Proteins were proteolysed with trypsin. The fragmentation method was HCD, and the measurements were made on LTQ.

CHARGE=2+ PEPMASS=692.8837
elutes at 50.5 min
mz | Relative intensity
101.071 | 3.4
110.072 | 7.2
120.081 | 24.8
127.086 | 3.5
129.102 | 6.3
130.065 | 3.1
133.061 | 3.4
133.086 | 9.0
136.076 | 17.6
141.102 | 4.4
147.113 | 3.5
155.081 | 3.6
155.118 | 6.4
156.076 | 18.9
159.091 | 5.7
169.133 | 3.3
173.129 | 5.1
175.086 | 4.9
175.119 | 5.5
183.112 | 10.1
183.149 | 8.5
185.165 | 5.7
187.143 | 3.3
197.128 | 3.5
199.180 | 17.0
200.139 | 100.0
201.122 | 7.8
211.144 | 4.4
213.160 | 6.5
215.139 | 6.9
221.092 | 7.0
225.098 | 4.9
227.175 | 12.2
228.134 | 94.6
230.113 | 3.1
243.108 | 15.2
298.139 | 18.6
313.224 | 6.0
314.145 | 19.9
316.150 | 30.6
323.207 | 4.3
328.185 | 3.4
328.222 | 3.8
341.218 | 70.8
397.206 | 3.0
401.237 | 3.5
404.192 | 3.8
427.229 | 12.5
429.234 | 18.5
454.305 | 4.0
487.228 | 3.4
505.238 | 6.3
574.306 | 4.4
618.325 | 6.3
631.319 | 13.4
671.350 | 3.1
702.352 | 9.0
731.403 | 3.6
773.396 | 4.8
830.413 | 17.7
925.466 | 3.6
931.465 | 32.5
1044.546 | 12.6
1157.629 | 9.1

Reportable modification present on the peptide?
No, nothing to report.

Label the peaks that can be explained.
| m/z | ion |
|---|---|
| 200.139 | a2 |
| 228.134 | b2 |
| 341.218 | b3 |
| 931.465 | y10 |
| 120.081 | imm. F |
| 314.145 | y3 |
| 156.076 | y1 |
| 830.413 | y9 |
| 199.180 | internal IL-28 |
| 243.108 | y2 |
| 631.319 | y6 |
| 1044.546 | y11 |
| 427.229 | y4 |
| 227.175 | internal IL |
| 1157.629 | y12 |
| 702.352 | y7 |
| 110.072 | imm. H |
| 215.139 | internal IT |
| 313.224 | a3 |
| 225.098 | y2-18 |
| 773.396 | y8 |
| 323.207 | b3-18 |
| 454.305 | b4 |
| 328.222 | internal LIT |
| 197.128 | internal IT-18 |
| 187.143 | internal IT-28 |
| 230.113 | internal TGA |

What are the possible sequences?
{"NILITGAAGFIASH": 0.99}

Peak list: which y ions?
y1, y2, y3, y4, y6, y7, y8, y9, y10, y11 and y12.

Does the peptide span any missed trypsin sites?
No site was missed.

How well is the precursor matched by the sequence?
By calculation the m/z is 692.8828, which means an error of +1.3 ppm.